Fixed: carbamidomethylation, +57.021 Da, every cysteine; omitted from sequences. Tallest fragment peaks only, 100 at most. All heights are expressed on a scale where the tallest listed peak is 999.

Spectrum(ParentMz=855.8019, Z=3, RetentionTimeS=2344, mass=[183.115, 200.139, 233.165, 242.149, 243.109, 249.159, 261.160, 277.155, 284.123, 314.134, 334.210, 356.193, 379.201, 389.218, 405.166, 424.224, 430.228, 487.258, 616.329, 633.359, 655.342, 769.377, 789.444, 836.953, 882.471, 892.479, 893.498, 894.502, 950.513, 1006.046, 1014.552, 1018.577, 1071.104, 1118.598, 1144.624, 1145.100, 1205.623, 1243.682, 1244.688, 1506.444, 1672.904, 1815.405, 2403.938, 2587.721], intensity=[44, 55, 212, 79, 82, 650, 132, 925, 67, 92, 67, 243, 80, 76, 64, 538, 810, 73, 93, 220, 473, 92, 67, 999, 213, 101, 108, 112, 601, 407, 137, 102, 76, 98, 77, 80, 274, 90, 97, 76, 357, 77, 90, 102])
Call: YLFLQNLPSALVSHVLNPQPGEK with an M+1 precursor
Est. probability: 90%
Mods: none
Formula: C119H186N30O33
Calculated mass: 2563.3799 Da
Matched intensity: 84%
Protein's organism: Homo sapiens
Precursor neutral mass: 2564.384 Da (M+1 peak)
Order not shown by the fragments: Y1-L2, P8-V12, H14-V15, P18-Q19, P20-K23
Marked peaks: {"int. LF-CO": 233.165, "int. LQ": 242.149, "int. QN": 243.109, "a(2)": 249.159, "int. LF": 261.160, "b(2)": 277.155, "int. PGE": 284.123, "int. LQN": 356.193, "int. FLQ": 389.218, "b(3)": 424.224, "y(4)": 430.228, "y(6)": 655.342, "y(7)": 769.377, "y(16)²⁺": 836.953, "y(8)": 882.471, "b(7)": 892.479, "y(17)²⁺": 893.498, "y(18)²⁺": 950.513, "y(19)-NH3²⁺": 1006.046, "y(19)²⁺": 1014.552, "y(20)²⁺": 1071.104, "y(10)": 1118.598, "y(21)²⁺": 1144.624, "y(11)": 1205.623, "b(11)-NH3": 1243.682, "b(11)-NH3 M+1": 1244.688, "y(16)": 1672.904}

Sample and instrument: The sample originates from Homo sapiens. Sample details: run type: fraction series; strain: MHCC97H; material: cells; health: hepatocellular carcinoma; method: Q Exactive, data-dependent LC-MS/MS; fraction: fraction 23. Fragmentation used: HCD.